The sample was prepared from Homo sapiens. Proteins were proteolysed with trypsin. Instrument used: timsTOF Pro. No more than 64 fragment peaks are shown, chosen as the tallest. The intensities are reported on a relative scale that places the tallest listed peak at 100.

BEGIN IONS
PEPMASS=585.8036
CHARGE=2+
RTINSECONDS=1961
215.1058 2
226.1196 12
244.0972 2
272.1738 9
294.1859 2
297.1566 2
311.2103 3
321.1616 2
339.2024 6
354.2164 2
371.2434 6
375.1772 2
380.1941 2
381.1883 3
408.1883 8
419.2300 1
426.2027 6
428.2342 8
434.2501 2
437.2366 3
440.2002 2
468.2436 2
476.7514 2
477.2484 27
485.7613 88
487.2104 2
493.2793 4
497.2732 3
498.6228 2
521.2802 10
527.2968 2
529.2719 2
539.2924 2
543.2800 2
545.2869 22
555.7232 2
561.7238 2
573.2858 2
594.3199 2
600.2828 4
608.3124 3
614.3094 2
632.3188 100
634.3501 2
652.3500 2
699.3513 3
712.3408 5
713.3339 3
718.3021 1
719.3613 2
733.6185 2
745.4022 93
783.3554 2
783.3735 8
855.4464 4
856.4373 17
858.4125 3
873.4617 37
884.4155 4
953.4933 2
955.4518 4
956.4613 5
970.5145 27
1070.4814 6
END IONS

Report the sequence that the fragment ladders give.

The precursor at m/z 585.8036, charge 2+, has a neutral mass of 1169.593 Da.

The y-ion series, read from the C-terminus, with a start of 19.018 (water plus a proton):
y2 272.1738: +253.1560 = a mass that would fit P + R
y3 371.2434: +99.0696 = V
y4 545.2869: +174.0435 = C(+71.04)
y5 632.3188: +87.0319 = S
y6 745.4022: +113.0834 = L/I
y7 873.4617: +128.0595 = Q
y8 970.5145: +97.0528 = P
Delta (MH+ - last y): 200.09 = a mass that would fit A + E

From these steps alone: <gap 200.09>PQLSC[Propionamide]V<gap 253.1560>. Each L may be isoleucine.

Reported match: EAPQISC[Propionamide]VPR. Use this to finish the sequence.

200.09 = EA (calculated 200.080)
253.1560 = PR (calculated 253.154)
Its calculated mass is 1169.586 Da, and the precursor gives 1169.593.

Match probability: 0.99
Fragment matches:
- 226.1196: int(PQ)
- 272.1738: y(2)
- 297.1566: int(APQ)
- 339.2024: int(PQI)
- 354.2164: y(3)-NH3
- 371.2434: y(3)
- 408.1883: b(4)-H2O
- 426.2027: b(4)
- 428.2342: y(7)-H2O(2+)
- 437.2366: y(7)(2+)
- 476.7514: y(8)-H2O(2+)
- 477.2484: y(8)-NH3(2+)
- 485.7613: y(8)(2+)
- 521.2802: y(9)(2+)
- 545.2869: y(4)
- 600.2828: int(PQISC[Propionamide])
- 608.3124: b(6)-H2O
- 614.3094: y(5)-H2O
- 632.3188: y(5)
- 699.3513: int(PQISC[Propionamide]V)
- 745.4022: y(6)
- 855.4464: y(7)-H2O
- 856.4373: y(7)-NH3
- 873.4617: y(7)
- 953.4933: y(8)-NH3
- 970.5145: y(8)